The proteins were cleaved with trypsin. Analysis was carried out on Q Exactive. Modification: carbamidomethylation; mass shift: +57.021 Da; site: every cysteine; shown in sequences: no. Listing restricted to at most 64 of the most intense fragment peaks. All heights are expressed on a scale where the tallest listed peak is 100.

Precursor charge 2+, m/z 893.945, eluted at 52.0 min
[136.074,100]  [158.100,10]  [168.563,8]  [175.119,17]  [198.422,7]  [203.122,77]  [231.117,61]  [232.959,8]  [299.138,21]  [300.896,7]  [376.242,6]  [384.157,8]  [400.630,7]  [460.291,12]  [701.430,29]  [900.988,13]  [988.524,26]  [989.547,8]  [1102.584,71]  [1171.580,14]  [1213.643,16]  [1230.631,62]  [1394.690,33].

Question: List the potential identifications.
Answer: MVYYGANSAELQTAIR
Assignment confidence: 0.90

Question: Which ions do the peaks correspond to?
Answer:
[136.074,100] [imm(Y)]  [158.100,10] [?]  [168.563,8] [?]  [175.119,17] [y1]  [198.422,7] [?]  [203.122,77] [a2]  [231.117,61] [b2]  [232.959,8] [?]  [299.138,21] [?]  [300.896,7] [?]  [376.242,6] [?]  [384.157,8] [int. YYG]  [400.630,7] [?]  [460.291,12] [y4]  [701.430,29] [y6]  [900.988,13] [?]  [988.524,26] [y9]  [989.547,8] [?]  [1102.584,71] [y10]  [1171.580,14] [?]  [1213.643,16] [?]  [1230.631,62] [y12]  [1394.690,33] [?].

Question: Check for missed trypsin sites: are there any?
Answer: No, none.

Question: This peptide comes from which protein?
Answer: ABC transporter substrate-binding protein (FUT82_02930, A0AAE6IRP3, Treponema phagedenis), residues 386 to 401 (shared; other genes: 1).

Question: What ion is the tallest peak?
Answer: Peak at m/z 136.074, assigned imm(Y): the immonium ion of tyrosine.

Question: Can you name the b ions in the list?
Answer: b2.